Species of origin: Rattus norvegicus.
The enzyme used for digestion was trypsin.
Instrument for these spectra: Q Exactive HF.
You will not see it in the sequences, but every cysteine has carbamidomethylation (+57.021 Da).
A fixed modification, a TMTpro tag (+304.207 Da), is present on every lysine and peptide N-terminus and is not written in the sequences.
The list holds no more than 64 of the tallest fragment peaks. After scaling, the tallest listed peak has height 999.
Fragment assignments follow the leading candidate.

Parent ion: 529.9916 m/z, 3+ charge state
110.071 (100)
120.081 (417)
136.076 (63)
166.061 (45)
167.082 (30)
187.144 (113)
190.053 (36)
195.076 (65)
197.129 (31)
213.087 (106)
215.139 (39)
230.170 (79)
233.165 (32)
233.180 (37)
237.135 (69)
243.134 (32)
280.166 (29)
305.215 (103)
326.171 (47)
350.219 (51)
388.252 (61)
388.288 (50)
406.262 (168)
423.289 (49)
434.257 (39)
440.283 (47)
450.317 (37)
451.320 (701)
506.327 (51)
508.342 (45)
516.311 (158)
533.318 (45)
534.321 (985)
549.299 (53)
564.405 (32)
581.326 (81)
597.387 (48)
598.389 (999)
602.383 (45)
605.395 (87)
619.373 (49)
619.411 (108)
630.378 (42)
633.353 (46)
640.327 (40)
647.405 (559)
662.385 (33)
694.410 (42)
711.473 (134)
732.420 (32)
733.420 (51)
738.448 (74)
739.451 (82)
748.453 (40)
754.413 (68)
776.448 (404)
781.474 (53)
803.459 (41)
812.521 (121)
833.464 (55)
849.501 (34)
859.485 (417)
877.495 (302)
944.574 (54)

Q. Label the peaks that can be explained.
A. y1 at 451.32; y2 at 598.39; y3 at 711.47; y4 at 812.52; b1 at 406.26; b2 at 534.32; b3 at 647.41; b4 at 776.45; b5 at 877.50; b2-18 at 516.31; b3-17 at 630.38; b5-18 at 859.49; a2 at 506.33; a3 at 619.41; a4 at 748.45; a5 at 849.50; int TL-28 at 187.14; int TL-18 at 197.13; int TL at 215.14; int IE at 243.13; Imm-F at 120.08; tag ion at 305.22

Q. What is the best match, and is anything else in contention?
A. TQIETLFK (0.99)